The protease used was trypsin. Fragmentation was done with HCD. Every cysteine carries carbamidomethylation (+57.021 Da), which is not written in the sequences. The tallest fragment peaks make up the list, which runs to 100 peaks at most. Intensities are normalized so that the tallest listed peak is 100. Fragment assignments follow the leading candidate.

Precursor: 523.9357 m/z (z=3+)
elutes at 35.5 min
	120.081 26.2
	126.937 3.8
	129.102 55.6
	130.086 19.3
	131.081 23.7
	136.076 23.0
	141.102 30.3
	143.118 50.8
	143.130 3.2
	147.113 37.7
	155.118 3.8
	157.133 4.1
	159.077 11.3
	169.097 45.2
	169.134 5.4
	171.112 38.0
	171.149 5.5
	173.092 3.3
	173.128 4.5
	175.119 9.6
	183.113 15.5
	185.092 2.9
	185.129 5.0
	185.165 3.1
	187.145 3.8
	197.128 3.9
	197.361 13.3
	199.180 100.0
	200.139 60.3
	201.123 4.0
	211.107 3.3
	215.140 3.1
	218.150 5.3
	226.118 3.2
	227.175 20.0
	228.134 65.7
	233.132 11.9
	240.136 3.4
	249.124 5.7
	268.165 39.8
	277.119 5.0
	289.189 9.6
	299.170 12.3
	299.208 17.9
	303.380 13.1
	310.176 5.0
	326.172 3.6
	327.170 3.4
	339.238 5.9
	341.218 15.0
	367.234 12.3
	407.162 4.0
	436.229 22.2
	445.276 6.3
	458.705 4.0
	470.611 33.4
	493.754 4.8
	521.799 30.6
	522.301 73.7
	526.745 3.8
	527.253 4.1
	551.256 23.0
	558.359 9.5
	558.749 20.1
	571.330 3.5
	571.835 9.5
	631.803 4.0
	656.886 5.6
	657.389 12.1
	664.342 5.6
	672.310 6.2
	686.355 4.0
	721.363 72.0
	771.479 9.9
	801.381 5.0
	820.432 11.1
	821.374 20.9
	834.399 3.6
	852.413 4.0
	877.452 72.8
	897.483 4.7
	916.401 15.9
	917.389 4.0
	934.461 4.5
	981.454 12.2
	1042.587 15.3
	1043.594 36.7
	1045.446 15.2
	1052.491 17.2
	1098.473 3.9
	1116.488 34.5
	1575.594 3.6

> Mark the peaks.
[(147.113, "y1"), (310.176, "y2"), (686.355, "y5"), (801.381, "y6"), (916.401, "y7"), (458.705, "y7^2"), (1045.446, "y8"), (1116.488, "y9"), (558.749, "y9^2"), (672.310, "y11^2"), (227.175, "b2"), (341.218, "b3"), (129.102, "y1-H2O"), (130.086, "y1-NH3"), (852.413, "y7-CH4SO"), (981.454, "y8-CH4SO"), (1052.491, "y9-CH4SO"), (1098.473, "y9-H2O"), (526.745, "y9-CH4SO^2"), (199.180, "a2"), (299.170, "NLA internal"), (136.076, "Y immonium")]

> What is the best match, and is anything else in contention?
  LINLAEDDM[+15.9949]TKYK | probable, 90%

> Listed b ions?
b2 and b3.